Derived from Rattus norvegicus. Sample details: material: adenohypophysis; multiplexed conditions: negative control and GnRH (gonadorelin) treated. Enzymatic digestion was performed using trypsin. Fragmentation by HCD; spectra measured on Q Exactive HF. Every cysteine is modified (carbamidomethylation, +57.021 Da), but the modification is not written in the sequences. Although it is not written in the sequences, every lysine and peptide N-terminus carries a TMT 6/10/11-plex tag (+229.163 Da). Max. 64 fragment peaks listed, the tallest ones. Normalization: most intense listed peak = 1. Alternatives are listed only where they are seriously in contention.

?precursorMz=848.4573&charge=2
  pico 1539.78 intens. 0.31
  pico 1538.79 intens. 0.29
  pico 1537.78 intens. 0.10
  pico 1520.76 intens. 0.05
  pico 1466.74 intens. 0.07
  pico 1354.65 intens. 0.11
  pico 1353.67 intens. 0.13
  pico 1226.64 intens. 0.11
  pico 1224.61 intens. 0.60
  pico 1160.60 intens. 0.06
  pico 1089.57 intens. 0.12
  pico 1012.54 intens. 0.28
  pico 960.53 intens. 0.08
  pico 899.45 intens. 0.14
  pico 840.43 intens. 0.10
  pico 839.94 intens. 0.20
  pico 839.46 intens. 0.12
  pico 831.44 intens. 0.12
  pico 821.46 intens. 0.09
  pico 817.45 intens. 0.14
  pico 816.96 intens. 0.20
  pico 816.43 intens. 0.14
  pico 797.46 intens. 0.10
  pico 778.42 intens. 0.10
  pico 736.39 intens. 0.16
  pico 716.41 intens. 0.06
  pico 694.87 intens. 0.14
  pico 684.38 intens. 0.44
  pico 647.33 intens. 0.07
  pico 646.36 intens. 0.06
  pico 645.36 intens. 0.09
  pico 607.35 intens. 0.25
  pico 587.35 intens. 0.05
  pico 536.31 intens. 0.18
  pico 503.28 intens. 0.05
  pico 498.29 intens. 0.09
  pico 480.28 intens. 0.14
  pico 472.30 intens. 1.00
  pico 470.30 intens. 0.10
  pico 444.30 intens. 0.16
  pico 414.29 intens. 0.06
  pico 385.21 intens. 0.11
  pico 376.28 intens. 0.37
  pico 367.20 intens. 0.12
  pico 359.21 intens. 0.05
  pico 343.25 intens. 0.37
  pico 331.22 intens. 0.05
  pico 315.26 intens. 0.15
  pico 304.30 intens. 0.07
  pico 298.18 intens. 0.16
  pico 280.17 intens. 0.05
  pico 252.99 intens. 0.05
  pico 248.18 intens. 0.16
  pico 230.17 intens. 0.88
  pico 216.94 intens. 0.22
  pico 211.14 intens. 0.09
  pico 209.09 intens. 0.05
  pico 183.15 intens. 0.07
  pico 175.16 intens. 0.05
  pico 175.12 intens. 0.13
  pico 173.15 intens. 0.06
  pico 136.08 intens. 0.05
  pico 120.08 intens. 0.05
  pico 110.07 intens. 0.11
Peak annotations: y(1)+ +K = 376.28; y(2)+ +C = 536.31; y(3)+ +A = 607.35; y(4)+ +E = 736.39; y(5)+ +Y = 899.45; y(6)+ +L = 1012.54; y(8)+ +PD = 1224.61; y(9)+ +E = 1353.67; b(1)+ +L = 343.25; b(2)+ +E = 472.30; b(4)+ +PD = 684.38; b(5)+ +L = 797.46; b(6)+ +Y = 960.53; b(7)+ +E = 1089.57; b(8)+ +A = 1160.60; a(1)+ = 315.26; a(2)+ = 444.30; prec-H2O++ = 839.46; prec-NH3++ = 839.94; Imm-Y = 136.08; intact tag = 230.17
Putative peptide: LEPDLYEACK
Match confidence: very strong
PTMs: only the fixed ones | Chemical formula: C70[13C]8H124N14[15N]2O23S | Monoisotopic mass: 1694.8955 Da | Precursor error: +2.7 ppm | Matched intensity: 56% | Cleavages seen: 8 of 9 | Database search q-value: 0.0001 | Protein match: Golgi apparatus protein 1 (Glg1, Q62638) | Species: Rattus norvegicus